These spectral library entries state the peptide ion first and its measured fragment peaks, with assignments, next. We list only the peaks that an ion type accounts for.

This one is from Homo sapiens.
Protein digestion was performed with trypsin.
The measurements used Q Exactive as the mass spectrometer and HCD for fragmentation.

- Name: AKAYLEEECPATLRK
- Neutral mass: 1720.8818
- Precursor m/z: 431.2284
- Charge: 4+
129.102 ... 29 y1-H2O
136.075 ... 32 Y immonium
141.102 ... 9 int(PA-CO)
147.113 ... 7 y1
169.097 ... 8 int(PA)
173.073 ... 7 int(CP-CO)
182.128 ... 5 b2-H2O
200.139 ... 16 b2
201.068 ... 4 int(CP)
205.064 ... 5 int(EC-CO)
207.112 ... 15 int(AY-CO)
215.048 ... 12 int(EC-H2O)
215.139 ... 6 int(TL)
231.097 ... 21 int(EE-CO)
233.059 ... 6 int(EC)
235.107 ... 13 int(AY)
241.081 ... 43 int(EE-H2O)
243.133 ... 4 int(LE)
253.166 ... 11 b3-H2O
259.092 ... 15 int(EE)
270.143 ... 4 int(PAT)
271.175 ... 9 b3
303.213 ... 10 y2
334.216 ... 15 y6-H2O²⁺
343.220 ... 85 y6²⁺
348.191 ... 7 int(AYL)
363.203 ... 16 int(KAY)
394.725 ... 28 y7²⁺
406.245 ... 13 a4
416.297 ... 20 y3
417.214 ... 5 b4-NH3
434.239 ... 35 b4
450.239 ... 20 y8-H2O²⁺
459.249 ... 9 y8²⁺
476.286 ... 13 int(KAYL)
500.322 ... 4 y4-NH3
514.762 ... 31 y9-H2O²⁺
517.344 ... 58 y4
519.331 ... 8 a5
523.766 ... 10 y9²⁺
539.331 ... 7 int(PATLR)
547.323 ... 19 b5
570.370 ... 6 y5-H2O
579.281 ... 14 y10-H2O²⁺
588.381 ... 56 y5
667.422 ... 7 y6-H2O
668.411 ... 8 y6-NH3
685.434 ... 100 y6
788.442 ... 35 y7
917.486 ... 11 y8
END
Assignment confidence: very strong, 99%

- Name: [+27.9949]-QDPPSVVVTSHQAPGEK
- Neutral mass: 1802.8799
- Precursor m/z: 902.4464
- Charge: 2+
157.059 ... 5 b1
272.086 ... 12 b2
282.143 ... 7 int(PPS)
284.120 ... 7 int(PGE)
369.139 ... 24 b3
430.225 ... 43 y4
501.266 ... 11 y5
535.214 ... 7 b5-H2O
718.375 ... 9 y14²⁺
766.900 ... 100 y15²⁺
853.410 ... 10 y8
954.467 ... 26 y9
1053.529 ... 25 y10
1152.593 ... 27 y11
1435.746 ... 22 y14
END
Assignment confidence: strong, 90%